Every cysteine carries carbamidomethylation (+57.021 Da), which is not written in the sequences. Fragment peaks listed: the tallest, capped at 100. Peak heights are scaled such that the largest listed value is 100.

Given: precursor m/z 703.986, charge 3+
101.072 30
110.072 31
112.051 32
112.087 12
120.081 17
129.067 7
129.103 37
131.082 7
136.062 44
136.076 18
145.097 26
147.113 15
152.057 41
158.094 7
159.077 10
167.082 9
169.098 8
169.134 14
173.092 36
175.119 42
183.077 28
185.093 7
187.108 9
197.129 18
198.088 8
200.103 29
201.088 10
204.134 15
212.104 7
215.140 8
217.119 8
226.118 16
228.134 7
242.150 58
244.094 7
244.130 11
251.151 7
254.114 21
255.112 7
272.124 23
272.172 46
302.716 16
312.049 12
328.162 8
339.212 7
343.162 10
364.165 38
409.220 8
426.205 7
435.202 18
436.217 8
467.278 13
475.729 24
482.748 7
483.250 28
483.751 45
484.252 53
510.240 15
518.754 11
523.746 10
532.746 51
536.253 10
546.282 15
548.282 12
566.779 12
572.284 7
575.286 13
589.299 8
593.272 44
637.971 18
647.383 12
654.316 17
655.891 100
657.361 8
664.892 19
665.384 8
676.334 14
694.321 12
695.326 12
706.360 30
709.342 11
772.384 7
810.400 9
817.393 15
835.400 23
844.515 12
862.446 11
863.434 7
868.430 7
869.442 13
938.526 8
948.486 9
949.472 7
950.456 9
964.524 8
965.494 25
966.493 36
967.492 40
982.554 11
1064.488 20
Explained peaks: [(147.113, "y(1)"), (204.134, "y(2)"), (364.165, "y(3)"), (435.202, "y(4)"), (536.253, "y(5)"), (593.272, "y(6)"), (706.360, "y(7)"), (835.400, "y(8)"), (948.486, "y(9)"), (173.092, "b(2)"), (409.220, "b(4)"), (546.282, "b(5)"), (709.342, "b(6)"), (129.103, "y(1)-H2O"), (187.108, "y(2)-NH3"), (817.393, "y(8)-H2O"), (950.456, "b(9)-H3PO4"), (475.729, "b(9)-H3PO4^2+"), (1064.488, "b(10)-H3PO4"), (532.746, "b(10)-H3PO4^2+"), (145.097, "a(2)"), (110.072, "immonium H"), (136.076, "immonium Y")]
Peptide call: TAVHHYT(+79.97)GTNIELGTACGK
Posterior probability: 50%
Competing matches: TAVHHYTGT(+79.97)NIELGTACGK (50%)
Same sequence; the site is what is uncertain.
Source protein: Large ribosomal subunit protein eL30 (rpl-30, Q7S7F1)
Species: Neurospora crassa
Observed mass: 2108.936 Da

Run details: Species: Neurospora crassa. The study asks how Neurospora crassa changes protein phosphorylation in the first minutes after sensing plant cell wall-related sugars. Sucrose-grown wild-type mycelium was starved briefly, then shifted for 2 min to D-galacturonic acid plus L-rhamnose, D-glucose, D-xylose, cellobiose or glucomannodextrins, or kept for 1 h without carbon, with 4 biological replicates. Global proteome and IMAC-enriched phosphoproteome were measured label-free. Sample conditions: strain: FGSC 2489; genotype: wild type; medium: Vogel's salts, pre-grown on 2% sucrose; treatment: D-xylose; dose: 2 mM; time: 2 minute; extract: IMAC phosphopeptide enrichment. Digestion of the proteins employed trypsin. The spectra were recorded on Q Exactive.